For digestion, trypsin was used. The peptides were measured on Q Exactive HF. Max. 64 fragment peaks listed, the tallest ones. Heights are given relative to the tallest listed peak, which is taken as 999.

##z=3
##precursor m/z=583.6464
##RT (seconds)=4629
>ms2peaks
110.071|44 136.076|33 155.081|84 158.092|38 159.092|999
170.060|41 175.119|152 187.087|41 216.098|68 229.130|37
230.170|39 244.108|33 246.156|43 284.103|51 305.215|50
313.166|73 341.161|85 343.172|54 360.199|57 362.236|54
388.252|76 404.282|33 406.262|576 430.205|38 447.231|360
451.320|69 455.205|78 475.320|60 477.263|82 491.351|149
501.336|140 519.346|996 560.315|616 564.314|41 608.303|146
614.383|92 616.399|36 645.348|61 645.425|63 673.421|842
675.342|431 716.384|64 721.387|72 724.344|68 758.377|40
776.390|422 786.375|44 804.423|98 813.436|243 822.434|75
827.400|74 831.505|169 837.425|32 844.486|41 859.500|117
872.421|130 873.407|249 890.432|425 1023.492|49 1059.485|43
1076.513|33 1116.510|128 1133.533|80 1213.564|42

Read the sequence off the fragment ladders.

The 3+ precursor ion, m/z 583.6464, has neutral mass 1747.917 Da.

y ions in order from the C-terminus, measured from water plus a proton (19.018):
y1 175.119: +156.101 = R
y2 246.156: +71.037 = A
y3 360.199: +114.043 = N
y4 447.231: +87.032 = S
y5 560.315: +113.084 = L/I
y6 675.342: +115.027 = D
y7 776.390: +101.048 = T
y8 890.432: +114.042 = N
y9 1076.513: +186.081 = W
y10 1133.533: +57.020 = G
Delta (MH+ - last y): 615.39 = a stretch of undetermined residues

b series read N-terminus first; origin at a proton (1.007):
b1 406.262: +405.255 = T with the terminal +304.21
b2 519.346: +113.084 = L/I
b3 616.399: +97.053 = P
b4 673.421: +57.022 = G
b5 859.500: +186.079 = W

Peptide: [TMTpro]-TLPGWNTDISNAR | calculated mass: 1747.918 Da. Note that the steps do not separate L from I.

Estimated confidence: firm
Fragment assignments: 155.081: internal-PG | 158.092: y1-NH3 | 159.092: Imm-W | 175.119: y1 | 216.098: internal-NT | 229.130: y2-NH3 | 244.108: internal-GW | 246.156: y2 | 305.215: cleaved tag | 341.161: internal-PGW | 343.172: y3-NH3 | 360.199: y3 | 406.262: b1 | 430.205: y4-NH3 | 447.231: y4 | 455.205: internal-PGWN | 491.351: a2 | 501.336: b2-H2O | 519.346: b2 | 560.315: y5 | 616.399: b3 | 645.425: a4 | 673.421: b4 | 675.342: y6 | 758.377: y7-H2O | 776.390: y7 | 831.505: a5 | 859.500: b5 | 872.421: y8-H2O | 873.407: y8-NH3 | 890.432: y8 | 1059.485: y9-NH3 | 1076.513: y9 | 1116.510: y10-NH3 | 1133.533: y10 | 1213.564: y11-NH3